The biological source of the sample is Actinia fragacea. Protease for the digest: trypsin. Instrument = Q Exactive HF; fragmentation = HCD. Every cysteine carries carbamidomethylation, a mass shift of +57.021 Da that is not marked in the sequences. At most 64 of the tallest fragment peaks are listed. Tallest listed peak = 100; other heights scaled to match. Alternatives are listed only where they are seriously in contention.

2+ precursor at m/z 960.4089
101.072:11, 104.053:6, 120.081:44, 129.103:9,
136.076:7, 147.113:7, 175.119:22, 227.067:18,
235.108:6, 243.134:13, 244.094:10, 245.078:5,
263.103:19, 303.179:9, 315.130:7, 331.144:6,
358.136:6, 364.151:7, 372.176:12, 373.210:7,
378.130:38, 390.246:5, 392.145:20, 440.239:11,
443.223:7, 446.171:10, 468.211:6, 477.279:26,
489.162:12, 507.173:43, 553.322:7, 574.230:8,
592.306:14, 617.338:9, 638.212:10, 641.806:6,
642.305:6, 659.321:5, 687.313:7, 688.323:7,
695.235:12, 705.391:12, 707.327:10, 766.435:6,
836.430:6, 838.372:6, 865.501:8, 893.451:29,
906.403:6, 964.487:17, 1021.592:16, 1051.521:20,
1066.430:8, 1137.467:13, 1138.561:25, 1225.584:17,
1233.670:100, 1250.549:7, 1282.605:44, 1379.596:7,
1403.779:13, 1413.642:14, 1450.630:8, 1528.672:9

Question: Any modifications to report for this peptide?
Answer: Yep: acetylation on the N-terminus.

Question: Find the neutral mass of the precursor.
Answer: 1918.803 Da, where the mass equals 2 times (m/z − 1.00728).

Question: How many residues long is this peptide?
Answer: It has 18 residues.

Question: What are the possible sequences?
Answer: [Acetyl]-SDFDMGSSSAGMLDSSKR - 0.99

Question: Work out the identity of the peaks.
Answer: 1282.605 is y13, 120.081 is imm. F, 507.173 is b4, 378.130 is internal DFD, 893.451 is y8, 477.279 is y4, 1138.561 is y11, 175.119 is y1, 1051.521 is y10, 392.145 is b3, 263.103 is internal DF, 227.067 is b2-H2O, 1225.584 is y12, 964.487 is y9, 592.306 is y5, 1413.642 is y14, 695.235 is b6, 705.391 is y6, 489.162 is b4-H2O, 707.327 is y14^2, 638.212 is b5, 1528.672 is y15, 364.151 is a3, 836.430 is y7, 235.108 is internal DF-CO, 642.305 is y13^2+i, 104.053 is imm. M, 641.806 is y13^2, 838.372 is y16^2, 245.078 is b2, 390.246 is y3
Likely interfering peptide: LEEVAELACSMSNNPEK/2 at m/z 960.93, with 147.113 is y1, 243.134 is b2, 372.176 is b3, 373.210 is y3, 688.323 is y6, 906.403 is y8, 1066.430 is y9, 1137.467 is y10, 1250.549 is y11, 1379.596 is y12, 1450.630 is y13